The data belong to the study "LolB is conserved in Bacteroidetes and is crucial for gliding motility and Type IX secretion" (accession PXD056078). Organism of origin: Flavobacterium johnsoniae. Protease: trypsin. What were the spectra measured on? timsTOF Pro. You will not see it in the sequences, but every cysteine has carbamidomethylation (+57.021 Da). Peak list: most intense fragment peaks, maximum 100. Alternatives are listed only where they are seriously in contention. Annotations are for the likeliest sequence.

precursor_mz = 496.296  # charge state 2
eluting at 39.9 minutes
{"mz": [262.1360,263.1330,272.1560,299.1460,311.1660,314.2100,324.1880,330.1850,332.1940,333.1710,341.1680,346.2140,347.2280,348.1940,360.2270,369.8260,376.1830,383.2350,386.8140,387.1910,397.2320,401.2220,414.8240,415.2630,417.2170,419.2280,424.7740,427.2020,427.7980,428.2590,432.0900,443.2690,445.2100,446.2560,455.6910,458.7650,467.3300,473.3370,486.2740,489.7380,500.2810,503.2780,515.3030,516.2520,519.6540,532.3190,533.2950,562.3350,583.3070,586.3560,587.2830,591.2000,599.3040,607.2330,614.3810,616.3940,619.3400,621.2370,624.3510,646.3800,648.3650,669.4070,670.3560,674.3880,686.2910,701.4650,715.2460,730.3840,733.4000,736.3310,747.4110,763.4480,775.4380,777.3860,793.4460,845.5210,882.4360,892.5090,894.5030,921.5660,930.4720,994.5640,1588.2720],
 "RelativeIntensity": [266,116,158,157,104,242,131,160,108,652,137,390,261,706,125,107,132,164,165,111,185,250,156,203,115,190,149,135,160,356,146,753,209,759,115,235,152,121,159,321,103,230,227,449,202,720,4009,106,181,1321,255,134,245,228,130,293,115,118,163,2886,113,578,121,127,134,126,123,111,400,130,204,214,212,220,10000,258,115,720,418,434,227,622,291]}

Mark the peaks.
262.1360 → y2
333.1710 → y3
446.2560 → y4
533.2950 → y5
646.3800 → y6
793.4460 → y7
397.2320 → y7^2
892.5090 → y8
346.2140 → b3
775.4380 → y7-H2O
314.2100 → int(ISI)
348.1940 → int(FIS)
360.2270 → int(VFI)
387.1910 → int(SIAD)

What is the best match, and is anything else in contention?
VVFISIADK
Conf.: confident

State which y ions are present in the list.
y2, y3, y4, y5, y6, y7 and y8.

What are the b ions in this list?
b3.

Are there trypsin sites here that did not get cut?
None present.

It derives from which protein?
Chemotaxis protein MotB (SAMN05444388_11065, A0A1M5SNU0), residues 140 to 148; it is shared, with other genes numbering 1.